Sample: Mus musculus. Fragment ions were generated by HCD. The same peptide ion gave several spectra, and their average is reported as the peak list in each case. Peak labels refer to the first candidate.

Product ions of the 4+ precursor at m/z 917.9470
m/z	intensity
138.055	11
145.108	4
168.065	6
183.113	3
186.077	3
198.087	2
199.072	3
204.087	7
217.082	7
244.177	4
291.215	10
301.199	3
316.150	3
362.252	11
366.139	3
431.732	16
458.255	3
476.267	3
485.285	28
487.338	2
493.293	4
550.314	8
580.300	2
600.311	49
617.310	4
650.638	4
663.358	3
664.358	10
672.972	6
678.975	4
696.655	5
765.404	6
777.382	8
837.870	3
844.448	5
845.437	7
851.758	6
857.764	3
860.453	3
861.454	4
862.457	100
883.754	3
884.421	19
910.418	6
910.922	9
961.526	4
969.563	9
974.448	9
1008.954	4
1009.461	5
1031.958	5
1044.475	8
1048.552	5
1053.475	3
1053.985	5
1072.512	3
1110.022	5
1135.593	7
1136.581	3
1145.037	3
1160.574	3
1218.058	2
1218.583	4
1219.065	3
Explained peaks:
862.46 y7
600.31 b5
485.29 b4
431.73 y7^2
362.25 y2
291.22 y1
664.36 y5
910.92 b15^2 iso1
974.45 b16^2
969.56 b7
550.31 y4
1044.48 b18-H2O^2
777.38 b13-H3PO4^2
845.44 y7-NH3
1135.59 y10
217.08 int SE
910.42 b15^2
765.40 y6
1009.46 b17-H2O^2 iso1
1048.55 y9
1110.02 b19^2
844.45 y7-H2O
1053.99 b18^2 iso1
145.11 intact tag
244.18 b1
961.53 y8
1008.95 b17-H2O^2
861.45 y16^2
493.29 y3
1136.58 y10 iso1
316.15 int SEV
199.07 int SE-H2O
476.27 y3-NH3
1053.48 b18^2
1145.04 b20-NH3^2
1218.06 b21^2
Putative peptide: (itraq4)-VSGPDPK(itraq4)PGSNC(cam)S(ph)PAQSALSEVSSVPTNGMAK(itraq4) (0.75) / (itraq4)-VSGPDPK(itraq4)PGS(ph)NC(cam)SPAQSALSEVSSVPTNGMAK(itraq4) (0.25)
Protein's organism: Mus musculus